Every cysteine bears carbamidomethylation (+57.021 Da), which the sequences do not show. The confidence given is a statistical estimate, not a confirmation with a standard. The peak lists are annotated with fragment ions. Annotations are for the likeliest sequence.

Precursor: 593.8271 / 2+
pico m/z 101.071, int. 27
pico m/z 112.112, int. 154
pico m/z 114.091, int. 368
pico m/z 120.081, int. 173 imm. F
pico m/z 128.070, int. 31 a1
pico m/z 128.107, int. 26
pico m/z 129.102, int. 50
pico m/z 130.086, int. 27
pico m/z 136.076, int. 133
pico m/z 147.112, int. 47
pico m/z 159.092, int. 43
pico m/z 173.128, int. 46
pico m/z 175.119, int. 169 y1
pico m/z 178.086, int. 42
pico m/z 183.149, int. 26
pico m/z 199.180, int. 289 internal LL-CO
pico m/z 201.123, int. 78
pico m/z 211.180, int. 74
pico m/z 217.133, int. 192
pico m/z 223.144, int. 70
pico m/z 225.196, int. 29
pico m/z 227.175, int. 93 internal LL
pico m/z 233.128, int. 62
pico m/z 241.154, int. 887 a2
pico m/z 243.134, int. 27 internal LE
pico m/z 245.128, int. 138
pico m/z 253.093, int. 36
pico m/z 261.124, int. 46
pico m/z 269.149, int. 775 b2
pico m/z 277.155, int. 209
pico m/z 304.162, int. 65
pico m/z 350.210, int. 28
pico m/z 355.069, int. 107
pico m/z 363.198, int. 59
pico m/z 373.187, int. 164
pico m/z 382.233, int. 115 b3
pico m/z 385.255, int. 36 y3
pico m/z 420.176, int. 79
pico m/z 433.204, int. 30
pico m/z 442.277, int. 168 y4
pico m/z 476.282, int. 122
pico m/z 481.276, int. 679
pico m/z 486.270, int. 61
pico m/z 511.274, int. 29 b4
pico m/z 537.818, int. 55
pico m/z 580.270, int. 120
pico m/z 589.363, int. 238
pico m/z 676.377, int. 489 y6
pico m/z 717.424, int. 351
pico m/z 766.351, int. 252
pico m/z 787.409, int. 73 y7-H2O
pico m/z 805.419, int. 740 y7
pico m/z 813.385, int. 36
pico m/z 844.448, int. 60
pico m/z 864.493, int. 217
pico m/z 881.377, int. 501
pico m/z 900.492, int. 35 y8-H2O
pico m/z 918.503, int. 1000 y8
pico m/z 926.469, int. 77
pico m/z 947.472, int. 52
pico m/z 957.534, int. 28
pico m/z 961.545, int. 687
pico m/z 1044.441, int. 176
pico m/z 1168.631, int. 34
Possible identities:
1) (+26.02)-ELLESFGPLR (fairly confident)
Calculated mass: 1185.6394 Da
Intensity explained: 45%
Bonds covered: 6 of 9
Neutral mass: 1185.640 Da

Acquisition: Sample source (organism): Nicotiana benthamiana. Conditions of this sample: material: leaf nuclear fractions and isolated Cajal bodies; extract: fluorescence-activated sorted nuclei and particles, crosslink reversed; method: label-free, Orbitrap Exploris 480, top20 HCD; pooled peak list. The proteins were cleaved with trypsin. Fragment peaks have been charge-reduced to 1+ wherever their charge could be determined.